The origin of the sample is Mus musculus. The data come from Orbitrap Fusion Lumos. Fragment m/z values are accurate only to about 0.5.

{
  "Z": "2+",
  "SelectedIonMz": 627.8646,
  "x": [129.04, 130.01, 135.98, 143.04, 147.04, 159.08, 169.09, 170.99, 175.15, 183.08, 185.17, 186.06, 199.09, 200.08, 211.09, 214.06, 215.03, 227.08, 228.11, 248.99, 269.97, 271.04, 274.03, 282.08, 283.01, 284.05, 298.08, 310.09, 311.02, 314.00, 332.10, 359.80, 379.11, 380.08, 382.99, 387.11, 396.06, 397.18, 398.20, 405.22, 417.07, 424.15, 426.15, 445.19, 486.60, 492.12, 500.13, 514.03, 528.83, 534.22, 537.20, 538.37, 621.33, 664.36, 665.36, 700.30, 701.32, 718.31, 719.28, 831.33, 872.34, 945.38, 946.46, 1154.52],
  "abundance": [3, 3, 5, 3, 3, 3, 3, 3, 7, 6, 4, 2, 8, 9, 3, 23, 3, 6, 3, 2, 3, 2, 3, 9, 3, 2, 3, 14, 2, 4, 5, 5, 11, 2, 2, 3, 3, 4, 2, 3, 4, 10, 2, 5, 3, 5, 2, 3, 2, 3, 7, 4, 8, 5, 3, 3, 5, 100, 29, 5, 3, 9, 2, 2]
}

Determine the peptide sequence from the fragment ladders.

Neutral mass 1253.715 Da (precursor m/z 627.8646, 2+).

Start at 19.018 (water plus a proton) and follow the y series from the C-terminus:
y1 175.15: +156.13 = R
y2 274.03: +98.88 = V
y3 387.11: +113.08 = L/I
y4 534.22: +147.11 = F
y5 621.33: +87.11 = S
y6 718.31: +96.98 = P
y7 831.33: +113.02 = L/I
y8 945.38: +114.05 = N
Difference between MH+ and the last y ion: 309.34 = an unread stretch

Starting from a proton (1.007), the b series reads from the N-terminus:
b2 211.09: +210.08 = a gap that may be L/I + P (this step gives no order)
b3 310.09: +99.00 = V
b4 424.15: +114.06 = N
b5 537.20: +113.05 = L/I

From these steps alone: <210.08>VNLPSFLVR. Any L could be I.

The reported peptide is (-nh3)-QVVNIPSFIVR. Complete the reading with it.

(-nh3)-QV accounts for the 210.08 gap (calc. 210.100).
Calculated mass 1253.713 Da; observed 1253.715 Da.

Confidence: high, 99%
Annotation: 718.31 (y6+), 719.28 (y6+ iso1), 310.09 (b3+), 424.15 (b4+), 282.08 (a3+), 945.38 (y8+), 621.33 (y5+), 175.15 (y1+), 537.20 (b5+), 183.08 (a2+), 831.33 (y7+), 701.32 (y6-NH3+), 387.11 (y3+), 700.30 (y6-H2O+), 396.06 (a4+), 211.09 (b2+), 534.22 (y4+), 274.03 (y2+), 946.46 (y8+ iso1)